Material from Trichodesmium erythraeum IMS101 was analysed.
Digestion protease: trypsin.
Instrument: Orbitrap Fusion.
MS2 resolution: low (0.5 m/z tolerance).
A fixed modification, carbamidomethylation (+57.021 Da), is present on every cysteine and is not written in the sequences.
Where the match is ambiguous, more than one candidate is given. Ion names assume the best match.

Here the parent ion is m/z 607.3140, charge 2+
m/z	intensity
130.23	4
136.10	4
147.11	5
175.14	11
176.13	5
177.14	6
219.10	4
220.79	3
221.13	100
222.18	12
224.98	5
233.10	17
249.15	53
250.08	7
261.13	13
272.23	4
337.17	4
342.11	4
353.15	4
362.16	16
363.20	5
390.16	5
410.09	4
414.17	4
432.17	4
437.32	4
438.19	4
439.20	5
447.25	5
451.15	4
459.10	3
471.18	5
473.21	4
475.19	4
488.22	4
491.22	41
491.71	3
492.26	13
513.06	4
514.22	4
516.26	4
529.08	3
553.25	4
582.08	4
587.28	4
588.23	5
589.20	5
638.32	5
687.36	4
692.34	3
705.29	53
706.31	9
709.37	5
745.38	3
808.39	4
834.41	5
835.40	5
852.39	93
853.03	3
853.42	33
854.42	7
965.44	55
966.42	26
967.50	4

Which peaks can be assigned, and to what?
175.14: y1; 390.16: y3; 491.22: y4; 705.29: y6; 852.39: y7; 965.44: y8; 249.15: b2; 362.16: b3; 473.21: y4-H2O; 588.23: y5-H2O; 687.36: y6-H2O; 834.41: y7-H2O; 835.40: y7-NH3; 221.13: a2; 363.20: b3 isotope; 706.31: y6 isotope; 966.42: y8 isotope

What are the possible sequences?
TFLFVDTTNR (secure, 99%)

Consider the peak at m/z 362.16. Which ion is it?
The ion at m/z 362.16 is b3, corresponding to the first 3 residues (TFL), charge 1+.

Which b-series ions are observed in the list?
b2 and b3.